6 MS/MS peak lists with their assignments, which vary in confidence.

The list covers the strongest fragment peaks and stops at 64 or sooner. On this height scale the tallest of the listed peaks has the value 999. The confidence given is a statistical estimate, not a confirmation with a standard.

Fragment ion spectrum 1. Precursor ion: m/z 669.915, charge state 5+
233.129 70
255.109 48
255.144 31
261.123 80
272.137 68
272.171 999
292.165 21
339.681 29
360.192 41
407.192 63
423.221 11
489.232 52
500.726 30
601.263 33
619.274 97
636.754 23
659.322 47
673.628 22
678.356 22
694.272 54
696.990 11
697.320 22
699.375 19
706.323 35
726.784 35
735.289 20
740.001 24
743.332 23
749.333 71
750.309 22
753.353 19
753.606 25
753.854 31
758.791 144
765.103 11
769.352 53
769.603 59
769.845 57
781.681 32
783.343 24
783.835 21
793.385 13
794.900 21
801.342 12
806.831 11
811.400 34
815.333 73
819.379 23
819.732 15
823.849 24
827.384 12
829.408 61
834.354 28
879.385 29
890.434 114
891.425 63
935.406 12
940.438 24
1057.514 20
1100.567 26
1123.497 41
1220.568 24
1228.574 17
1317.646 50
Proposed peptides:
1. DRW(diox)MNVGHEDDELKPYVEPLPDYKDPR (0.60)
2. DRWM(diox)NVGHEDDELKPYVEPLPDYKDPR (0.25)
Source protein: Serine/threonine-protein kinase MARK2 (MARK2, Q7KZI7); Position in protein: 301-327
What each peak is, taking the likeliest candidate: 272.171 y2, 678.356 y5, 339.681 y5++, 793.385 y6, 890.434 y7, 1100.567 y9, 794.900 y13++, 272.137 b2, 735.289 b5, 834.354 b6, 636.754 b10++, 694.272 b11++, 758.791 b12++, 815.333 b13++, 879.385 b14++, 706.323 b17+++, 1123.497 b18++, 749.333 b18+++, 781.681 b19+++, 1228.574 b20++, 819.379 b20+++, 255.144 y2-NH3, 255.109 b2-NH3, 806.831 b13-NH3++, 233.129 internal PY-CO, 261.123 internal PY, 292.165 internal YK, 360.192 internal PYV, 407.192 internal DYK, 423.221 internal PLPD, 489.232 internal PYVE, 619.274 internal PDYKD, 699.375 internal PYVEPL

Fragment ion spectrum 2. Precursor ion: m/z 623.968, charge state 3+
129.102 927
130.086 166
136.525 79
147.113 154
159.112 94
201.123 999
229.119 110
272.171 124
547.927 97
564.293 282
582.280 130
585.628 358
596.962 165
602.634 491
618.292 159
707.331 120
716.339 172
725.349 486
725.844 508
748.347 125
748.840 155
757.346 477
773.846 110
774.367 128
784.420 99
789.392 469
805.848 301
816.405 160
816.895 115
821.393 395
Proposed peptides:
1. DLKAENLLLDADM(ox)NIK with a calcium ion in place of two protons (+37.947 Da) (unlocalised) (0.40)
What each peak is: 147.113 y1, 707.331 y6, 757.346 y13++, 821.393 y14++, 585.628 y15+++, 229.119 b2, 784.420 b7, 582.280 b10++, 748.840 b13++, 805.848 b14++, 129.102 y1-H2O, 130.086 y1-NH3, 725.349 y13-CH4SO++, 748.347 y13-H2O++, 789.392 y14-CH4SO++, 201.123 a2, 602.634 parent-CH4SO+++, 618.292 parent-NH3+++

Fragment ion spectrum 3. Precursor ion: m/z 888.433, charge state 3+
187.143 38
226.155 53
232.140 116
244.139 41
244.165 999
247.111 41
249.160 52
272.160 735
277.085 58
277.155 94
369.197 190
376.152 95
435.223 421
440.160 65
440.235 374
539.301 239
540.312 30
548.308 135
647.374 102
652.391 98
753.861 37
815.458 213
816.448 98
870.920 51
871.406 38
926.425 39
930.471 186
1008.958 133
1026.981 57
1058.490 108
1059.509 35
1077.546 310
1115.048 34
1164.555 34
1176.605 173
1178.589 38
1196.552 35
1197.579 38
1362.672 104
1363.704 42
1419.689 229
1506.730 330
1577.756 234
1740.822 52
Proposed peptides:
1. (cam)-TLYLVM(ox)EYASGGEVFDYLVAHGR (0.70)
What each peak is: 232.140 y2, 369.197 y3, 440.235 y4, 539.301 y5, 652.391 y6, 815.458 y7, 930.471 y8, 1077.546 y9, 1176.605 y10, 1362.672 y12, 1419.689 y13, 1506.730 y14, 753.861 y14++, 1577.756 y15, 1740.822 y16, 870.920 y16++, 1008.958 y18++, 1058.490 y19++, 1115.048 y20++, 1196.552 y21++, 272.160 b2, 435.223 b3, 548.308 b4, 647.374 b5, 926.425 y17-H2O++, 244.165 a2, 247.111 internal VM(ox), 249.160 internal LY-CO, 277.085 internal M(ox)E, 277.155 internal LY, 376.152 internal VM(ox)E

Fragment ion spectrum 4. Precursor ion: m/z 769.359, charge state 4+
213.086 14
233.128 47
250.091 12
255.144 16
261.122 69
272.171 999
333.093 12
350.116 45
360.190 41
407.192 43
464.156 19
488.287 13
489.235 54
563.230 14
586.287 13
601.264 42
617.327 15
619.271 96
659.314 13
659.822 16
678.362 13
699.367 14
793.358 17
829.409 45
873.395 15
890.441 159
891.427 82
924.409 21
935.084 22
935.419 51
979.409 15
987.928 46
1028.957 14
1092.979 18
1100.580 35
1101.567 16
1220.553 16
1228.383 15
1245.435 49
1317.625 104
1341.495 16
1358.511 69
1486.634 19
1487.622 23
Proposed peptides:
1. W(diox)MNVGHEDDELKPYVEPLPDYKDPR (0.30)
2. WM(diox)NVGHEDDELKPYVEPLPDYKDPR (0.10)
What each peak is, taking the likeliest candidate: 272.171 y2, 678.362 y5, 890.441 y7, 1100.580 y9, 350.116 b2, 464.156 b3, 563.230 b4, 1245.435 b10, 1358.511 b11, 1486.634 b12, 987.928 b16++, 1092.979 b18++, 935.084 b23+++, 255.144 y2-NH3, 873.395 y7-NH3, 1341.495 b11-NH3, 979.409 b16-NH3++, 213.086 internal PD, 233.128 internal PY-CO, 261.122 internal PY, 360.190 internal PYV, 407.192 internal DYK, 488.287 internal KPYV, 489.235 internal PYVE, 586.287 internal PYVEP, 619.271 internal PDYKD, 699.367 internal PYVEPL, 935.419 b23+++ 13C

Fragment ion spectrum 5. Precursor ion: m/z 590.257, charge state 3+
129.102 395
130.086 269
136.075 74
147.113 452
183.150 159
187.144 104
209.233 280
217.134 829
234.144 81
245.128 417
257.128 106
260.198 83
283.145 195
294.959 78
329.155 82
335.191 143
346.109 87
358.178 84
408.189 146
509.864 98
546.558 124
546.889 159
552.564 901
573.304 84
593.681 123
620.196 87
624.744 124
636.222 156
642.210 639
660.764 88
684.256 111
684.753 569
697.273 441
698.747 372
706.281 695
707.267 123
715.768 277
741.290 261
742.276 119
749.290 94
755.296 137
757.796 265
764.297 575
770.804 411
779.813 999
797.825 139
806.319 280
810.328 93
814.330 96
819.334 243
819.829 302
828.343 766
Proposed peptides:
1. IPFYMSTDC(cam)ENLLK with a calcium ion in place of two protons (+37.947 Da); the site is not settled (0.90)
What each peak is: 147.113 y1, 260.198 y2, 187.144 y3++, 624.744 y10++, 706.281 y11++, 779.813 y12++, 828.343 y13++, 552.564 y13+++, 129.102 y1-H2O, 130.086 y1-NH3, 697.273 y11-H2O++, 770.804 y12-H2O++, 819.334 y13-H2O++, 819.829 y13-NH3++, 183.150 a2, 136.075 imm Y

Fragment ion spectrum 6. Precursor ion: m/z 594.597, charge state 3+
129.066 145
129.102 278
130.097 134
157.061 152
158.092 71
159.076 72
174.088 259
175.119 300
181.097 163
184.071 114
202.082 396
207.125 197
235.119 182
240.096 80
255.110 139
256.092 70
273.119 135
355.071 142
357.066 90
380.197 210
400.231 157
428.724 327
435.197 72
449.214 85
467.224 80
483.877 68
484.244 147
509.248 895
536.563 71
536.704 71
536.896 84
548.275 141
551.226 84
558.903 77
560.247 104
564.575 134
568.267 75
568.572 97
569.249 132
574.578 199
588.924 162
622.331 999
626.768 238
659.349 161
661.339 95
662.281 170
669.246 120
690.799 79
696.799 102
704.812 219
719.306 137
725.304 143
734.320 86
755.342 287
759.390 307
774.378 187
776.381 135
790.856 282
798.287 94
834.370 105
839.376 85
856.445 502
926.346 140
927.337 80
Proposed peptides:
1. NSATSADEQPHIGNYR with a sodium ion in place of a proton (+21.982 Da); the site is not settled (0.90)
Source protein: Serine/threonine-protein kinase MARK2 (MARK2, Q7KZI7); Position in protein: 39-54
What each peak is: 175.119 y1, 509.248 y4, 622.331 y5, 759.390 y6, 380.197 y6++, 856.445 y7, 428.724 y7++, 568.267 y9++, 704.812 y12++, 755.342 y13++, 790.856 y14++, 834.370 y15++, 202.082 b2, 273.119 b3, 798.287 b8, 926.346 b9, 158.092 y1-NH3, 435.197 y3-NH3, 484.244 y8-NH3++, 184.071 b2-H2O, 255.110 b3-H2O, 256.092 b3-NH3, 174.088 a2, 588.924 parent-NH3+++, 159.076 internal SA, 207.125 internal PH-CO, 235.119 internal PH

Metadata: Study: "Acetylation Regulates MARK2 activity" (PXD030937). The sample comes from Homo sapiens. Sample details: strain: 293A; material: immunopurified MARK2 gel band from transfected cells; genotype: MARK2-K82R (kinase inactive) overexpression. The protein sample was treated with trypsin for digestion. MS2 spectra: HCD, acquired on Q Exactive HF.